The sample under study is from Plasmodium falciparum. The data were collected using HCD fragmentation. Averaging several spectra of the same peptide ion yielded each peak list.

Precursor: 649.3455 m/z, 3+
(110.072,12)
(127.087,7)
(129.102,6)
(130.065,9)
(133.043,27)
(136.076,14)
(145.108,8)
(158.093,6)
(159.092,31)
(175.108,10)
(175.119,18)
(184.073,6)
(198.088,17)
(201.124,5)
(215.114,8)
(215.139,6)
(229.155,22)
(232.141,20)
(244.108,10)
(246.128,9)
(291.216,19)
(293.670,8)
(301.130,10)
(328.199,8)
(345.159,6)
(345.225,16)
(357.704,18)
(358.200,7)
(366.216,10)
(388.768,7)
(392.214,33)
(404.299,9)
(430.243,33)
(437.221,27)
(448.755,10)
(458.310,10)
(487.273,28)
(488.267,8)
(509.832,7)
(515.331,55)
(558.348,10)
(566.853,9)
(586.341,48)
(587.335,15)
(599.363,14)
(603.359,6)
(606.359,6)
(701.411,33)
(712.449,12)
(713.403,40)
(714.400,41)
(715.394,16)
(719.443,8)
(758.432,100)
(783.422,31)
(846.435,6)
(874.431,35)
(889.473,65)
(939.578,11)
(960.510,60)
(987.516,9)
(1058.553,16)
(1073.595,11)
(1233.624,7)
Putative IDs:
1) [iTRAQ4plex]-LGNGVQC[Carbamidomethyl]LAMGWGLLGR, near certain, 99%
Modified residues: an iTRAQ 4-plex tag on the N-terminus and carbamidomethylation on C7; Chemical formula: C82[13C]3H140N25[15N]O22S2; Theoretical neutral mass: 1945.0148 Da; Matched intensity: 46%; Backbone bonds with an ion: 11 of 16; Order not fixed by the main ion series: L1-Q6
Fragment ions:
(110.072,12) (n/a)
(127.087,7) (n/a)
(129.102,6) (n/a)
(130.065,9) (n/a)
(133.043,27) (imm(C(cam)))
(136.076,14) (n/a)
(145.108,8) (whole tag)
(158.093,6) (y1-NH3)
(159.092,31) (imm(W))
(175.108,10) (n/a)
(175.119,18) (y1)
(184.073,6) (n/a)
(198.088,17) (n/a)
(201.124,5) (n/a)
(215.114,8) (y2-NH3)
(215.139,6) (n/a)
(229.155,22) (n/a)
(232.141,20) (y2)
(244.108,10) (int GW)
(246.128,9) (n/a)
(291.216,19) (n/a)
(293.670,8) (n/a)
(301.130,10) (int GWG)
(328.199,8) (y3-NH3)
(345.159,6) (int C[Carbamidomethyl]LA)
(345.225,16) (y3)
(357.704,18) (n/a)
(358.200,7) (n/a)
(366.216,10) (n/a)
(388.768,7) (n/a)
(392.214,33) (n/a)
(404.299,9) (n/a)
(430.243,33) (n/a)
(437.221,27) (n/a)
(448.755,10) (n/a)
(458.310,10) (y4)
(487.273,28) (n/a)
(488.267,8) (n/a)
(509.832,7) (n/a)
(515.331,55) (y5)
(558.348,10) (n/a)
(566.853,9) (n/a)
(586.341,48) (n/a)
(587.335,15) (n/a)
(599.363,14) (n/a)
(603.359,6) (n/a)
(606.359,6) (n/a)
(701.411,33) (y6)
(712.449,12) (n/a)
(713.403,40) (b6)
(714.400,41) (n/a)
(715.394,16) (n/a)
(719.443,8) (n/a)
(758.432,100) (y7)
(783.422,31) (n/a)
(846.435,6) (n/a)
(874.431,35) (n/a)
(889.473,65) (y8)
(939.578,11) (n/a)
(960.510,60) (y9)
(987.516,9) (n/a)
(1058.553,16) (n/a)
(1073.595,11) (y10)
(1233.624,7) (y11)